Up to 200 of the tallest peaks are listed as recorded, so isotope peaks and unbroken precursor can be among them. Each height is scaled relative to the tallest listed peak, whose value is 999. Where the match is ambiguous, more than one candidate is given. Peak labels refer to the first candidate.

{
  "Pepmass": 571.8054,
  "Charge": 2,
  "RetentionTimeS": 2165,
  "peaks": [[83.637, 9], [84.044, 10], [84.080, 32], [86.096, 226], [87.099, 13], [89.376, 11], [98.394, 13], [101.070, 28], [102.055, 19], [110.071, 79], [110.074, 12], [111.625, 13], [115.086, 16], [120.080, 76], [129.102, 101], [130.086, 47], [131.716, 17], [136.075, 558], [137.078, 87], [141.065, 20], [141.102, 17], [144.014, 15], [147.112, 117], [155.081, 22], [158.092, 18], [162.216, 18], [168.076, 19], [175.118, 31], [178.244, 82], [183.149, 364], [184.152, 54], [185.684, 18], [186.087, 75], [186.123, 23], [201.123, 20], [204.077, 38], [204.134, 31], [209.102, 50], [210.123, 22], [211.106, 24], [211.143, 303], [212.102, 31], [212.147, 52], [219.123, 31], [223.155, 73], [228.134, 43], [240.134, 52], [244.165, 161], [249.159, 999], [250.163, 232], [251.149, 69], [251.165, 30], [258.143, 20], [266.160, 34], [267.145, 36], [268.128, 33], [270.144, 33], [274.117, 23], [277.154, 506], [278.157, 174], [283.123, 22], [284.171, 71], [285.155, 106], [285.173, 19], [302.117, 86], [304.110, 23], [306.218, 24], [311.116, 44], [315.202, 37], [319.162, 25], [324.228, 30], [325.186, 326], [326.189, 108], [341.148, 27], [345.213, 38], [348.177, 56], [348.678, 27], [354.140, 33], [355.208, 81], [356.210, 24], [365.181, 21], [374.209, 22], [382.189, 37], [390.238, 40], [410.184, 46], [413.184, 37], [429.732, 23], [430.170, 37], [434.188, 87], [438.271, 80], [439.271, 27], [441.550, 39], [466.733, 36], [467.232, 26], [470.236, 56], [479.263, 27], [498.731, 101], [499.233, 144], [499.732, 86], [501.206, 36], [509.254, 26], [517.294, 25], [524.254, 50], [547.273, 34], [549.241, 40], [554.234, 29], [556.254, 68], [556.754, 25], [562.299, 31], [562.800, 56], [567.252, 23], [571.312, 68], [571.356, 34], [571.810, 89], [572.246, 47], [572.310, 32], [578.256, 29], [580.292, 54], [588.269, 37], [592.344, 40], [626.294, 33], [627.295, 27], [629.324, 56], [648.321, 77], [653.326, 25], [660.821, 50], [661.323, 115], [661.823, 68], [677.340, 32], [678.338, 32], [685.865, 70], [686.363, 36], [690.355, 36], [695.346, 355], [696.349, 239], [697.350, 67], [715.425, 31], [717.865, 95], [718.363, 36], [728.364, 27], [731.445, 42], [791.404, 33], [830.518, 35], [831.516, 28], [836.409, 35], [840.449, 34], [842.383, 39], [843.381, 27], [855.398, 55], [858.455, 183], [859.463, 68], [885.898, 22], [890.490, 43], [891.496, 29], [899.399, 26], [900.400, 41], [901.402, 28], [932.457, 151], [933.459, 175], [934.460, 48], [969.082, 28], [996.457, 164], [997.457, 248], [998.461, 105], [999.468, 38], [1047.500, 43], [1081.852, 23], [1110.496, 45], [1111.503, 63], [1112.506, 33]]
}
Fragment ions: 147.11 y1 +K; 204.13 y2 +G; 319.16 y3 +D; 434.19 y4 +N[+0.9840]; 547.27 y5 +L; 648.32 y6 +T; 858.46 y8 +PL; 429.73 y8^2+; 479.26 y9^2+ +V; 186.09 b2 +QG; 285.16 b3 +V; 129.10 y1-H2O; 130.09 y1-NH3; 186.12 y2-H2O; 840.45 y8-H2O; 168.08 b2-H2O; 267.15 b3-H2O; 268.13 b3-NH3; 365.18 b4-NH3; 101.07 a1; 158.09 a2; 562.80 precursor-H2O^2+; 84.04 imm Q-NH3; 84.08 imm K-NH3; 86.10 imm L/I; 87.10 imm L/I isotope; 859.46 y8 isotope
Proposed sequence: QGVPLTLN[+0.9840]DGK, probability 0.80; alternatively other, probability 0.20

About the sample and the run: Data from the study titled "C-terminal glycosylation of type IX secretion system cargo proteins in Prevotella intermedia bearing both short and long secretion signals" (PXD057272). The material is from Prevotella intermedia ATCC 25611 = DSM 20706. Conditions of this sample: strain: ATCC 25611; medium: brain-heart infusion and tryptic soy broth with hemin, vitamin K and cysteine; time: 24 h growth. Proteins were cut into peptides with trypsin. Fragment spectra were generated by HCD and measured on Orbitrap Fusion Lumos.